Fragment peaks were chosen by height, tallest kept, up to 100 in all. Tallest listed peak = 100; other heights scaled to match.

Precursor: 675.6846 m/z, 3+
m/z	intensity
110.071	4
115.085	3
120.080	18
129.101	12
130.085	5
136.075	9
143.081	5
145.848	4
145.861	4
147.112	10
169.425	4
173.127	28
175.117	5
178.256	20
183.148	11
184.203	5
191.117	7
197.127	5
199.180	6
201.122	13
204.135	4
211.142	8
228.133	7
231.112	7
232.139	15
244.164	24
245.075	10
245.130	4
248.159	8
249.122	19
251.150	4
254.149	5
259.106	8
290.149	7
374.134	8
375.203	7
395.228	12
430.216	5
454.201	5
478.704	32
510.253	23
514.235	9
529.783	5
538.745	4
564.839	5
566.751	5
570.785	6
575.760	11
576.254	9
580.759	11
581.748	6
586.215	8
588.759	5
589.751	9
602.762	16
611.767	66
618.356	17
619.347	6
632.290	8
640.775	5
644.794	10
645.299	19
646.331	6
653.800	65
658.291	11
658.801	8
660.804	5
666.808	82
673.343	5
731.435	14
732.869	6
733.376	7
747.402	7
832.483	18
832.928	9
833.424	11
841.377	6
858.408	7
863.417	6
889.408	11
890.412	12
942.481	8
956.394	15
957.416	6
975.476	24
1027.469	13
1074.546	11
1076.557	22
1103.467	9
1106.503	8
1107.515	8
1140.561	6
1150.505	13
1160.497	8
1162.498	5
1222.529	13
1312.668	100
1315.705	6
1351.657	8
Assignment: AAFASLLNYVGSDDLQGKR
Probability correct: 0.65
Neutral mass: 2024.032 Da
What each peak is: 115.085 [a2]; 120.080 [F immonium]; 136.075 [Y immonium]; 143.081 [b2]; 175.117 [y1]; 290.149 [b3]; 732.869 [y13^2]; 733.376 [y13^2 13C]; 832.928 [y15^2]; 833.424 [y15^2 13C]; 975.476 [y9]; 1074.546 [y10]; 1351.657 [y12]

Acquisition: The proteins had been digested by trypsin. Fragmentation was carried out by HCD.